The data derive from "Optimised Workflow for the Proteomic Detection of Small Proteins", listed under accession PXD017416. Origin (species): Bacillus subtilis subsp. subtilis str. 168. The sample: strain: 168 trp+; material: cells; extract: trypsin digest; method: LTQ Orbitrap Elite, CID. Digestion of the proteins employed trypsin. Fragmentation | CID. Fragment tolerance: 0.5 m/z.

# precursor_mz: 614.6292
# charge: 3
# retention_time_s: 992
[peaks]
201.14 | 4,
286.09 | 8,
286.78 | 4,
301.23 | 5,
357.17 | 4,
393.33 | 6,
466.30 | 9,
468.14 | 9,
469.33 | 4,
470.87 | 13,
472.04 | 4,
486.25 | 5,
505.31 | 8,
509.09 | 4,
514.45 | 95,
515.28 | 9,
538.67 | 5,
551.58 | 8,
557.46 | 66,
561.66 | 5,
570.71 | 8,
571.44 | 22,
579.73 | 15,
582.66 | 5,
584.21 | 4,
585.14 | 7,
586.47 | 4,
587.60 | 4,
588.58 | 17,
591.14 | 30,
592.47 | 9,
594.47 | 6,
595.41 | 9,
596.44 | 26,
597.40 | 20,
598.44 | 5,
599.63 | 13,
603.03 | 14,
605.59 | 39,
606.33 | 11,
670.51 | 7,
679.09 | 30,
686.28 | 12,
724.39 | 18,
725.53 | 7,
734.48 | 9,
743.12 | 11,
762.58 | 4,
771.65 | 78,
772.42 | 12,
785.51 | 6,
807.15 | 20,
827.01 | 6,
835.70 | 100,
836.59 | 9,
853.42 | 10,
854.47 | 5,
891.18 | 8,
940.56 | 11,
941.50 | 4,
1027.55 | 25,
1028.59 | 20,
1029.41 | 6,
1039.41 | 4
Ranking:
1. ATGAGQQDQAEVDPNK(cam)R (weak)
2. ATGAGQQDQAEVD(cam)PNKR (very weak)
The site of the modification is ambiguous.
Neutral mass: 1840.866 Da
Marked peaks under the best match: 571.44 y(4) | 286.09 y(4)²⁺ | 686.28 y(5) | 785.51 y(6) | 393.33 y(6)²⁺ | 557.46 y(9)²⁺ | 679.09 y(11)²⁺ | 743.12 y(12)²⁺ | 771.65 y(13)²⁺ | 807.15 y(14)²⁺ | 835.70 y(15)²⁺ | 591.14 y(16)³⁺ | 301.23 b(4) | 486.25 b(6) | 468.14 b(6)-H2O | 1039.41 b(11)-H2O